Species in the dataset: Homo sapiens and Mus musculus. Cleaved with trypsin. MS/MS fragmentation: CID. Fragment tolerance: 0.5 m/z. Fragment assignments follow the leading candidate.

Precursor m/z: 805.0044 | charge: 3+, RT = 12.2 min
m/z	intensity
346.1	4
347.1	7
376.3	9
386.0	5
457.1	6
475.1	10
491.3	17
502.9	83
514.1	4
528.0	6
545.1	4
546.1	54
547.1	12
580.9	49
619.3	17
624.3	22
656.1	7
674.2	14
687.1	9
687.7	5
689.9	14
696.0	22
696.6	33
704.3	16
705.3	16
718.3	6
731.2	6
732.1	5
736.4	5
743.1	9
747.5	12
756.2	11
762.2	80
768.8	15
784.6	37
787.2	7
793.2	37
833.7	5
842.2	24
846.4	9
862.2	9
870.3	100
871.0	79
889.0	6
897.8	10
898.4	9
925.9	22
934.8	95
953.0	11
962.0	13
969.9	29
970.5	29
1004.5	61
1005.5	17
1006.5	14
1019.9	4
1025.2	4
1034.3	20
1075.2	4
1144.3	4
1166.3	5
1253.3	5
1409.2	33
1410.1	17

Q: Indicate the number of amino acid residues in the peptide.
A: The peptide is 19 residues long.

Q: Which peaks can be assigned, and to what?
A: {"y(1) +K[+229.1629]": 376.3, "y(2) +D": 491.3, "y(3) +Q": 619.3, "y(5) +GA": 747.5, "y(7) +PC[+57.0215]": 1004.5, "y(7)^2+": 502.9, "y(9)^2+ +SR": 624.3, "y(10)^2+ +C[+57.0215]": 704.3, "y(11)^2+ +C[+57.0215]": 784.6, "y(12)^2+ +D": 842.2, "y(13)^2+ +G": 870.3, "y(14)^2+ +Q": 934.8, "y(15)^2+ +A": 969.9, "y(16)^2+ +Q": 1034.3, "y(16)^3+": 689.9, "y(17)^3+ +C[+57.0215]": 743.1, "y(18)^3+ +G": 762.2, "b(3) +[+42.0106]-SGC[+57.0215]": 347.1, "b(4) +Q": 475.1, "b(5) +A": 546.1, "b(6) +Q": 674.2, "b(7) +G": 731.2, "b(8) +D": 846.4, "b(10) +C[+57.0215]C[+57.0215]": 1166.3, "b(11) +S": 1253.3, "b(12)^2+ +R": 705.3, "b(14)^2+ +PC[+57.0215]": 833.7, "b(15)^2+ +G": 862.2, "b(16)^2+ +A": 897.8, "b(17)^2+ +Q": 962.0, "b(18)^2+ +D": 1019.9, "b(4)-18": 457.1, "b(6)-18": 656.1, "b(16)-18^2+": 889.0, "b(17)-18^2+": 953.0, "y(13)^3+ or y(8)^2+": 580.9, "y(14)-17^2+ or y(14)-18^2+": 925.9, "b(5) isotope": 547.1, "y(7) isotope": 1005.5}

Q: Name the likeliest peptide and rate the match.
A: {"[+42.0106]-SGC[+57.0215]QAQGDC[+57.0215]C[+57.0215]SRPC[+57.0215]GAQDK[+229.1629]": 0.99}

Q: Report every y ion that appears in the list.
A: y1, y2, y3, y5, y7, y9, y10, y11, y12, y13, y14, y15, y16, y17 and y18.

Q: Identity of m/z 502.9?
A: It is y(7)^2+ at m/z 502.9: the last 7 residues (PCGAQDK), charge 2+.

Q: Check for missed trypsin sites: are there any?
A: Zero.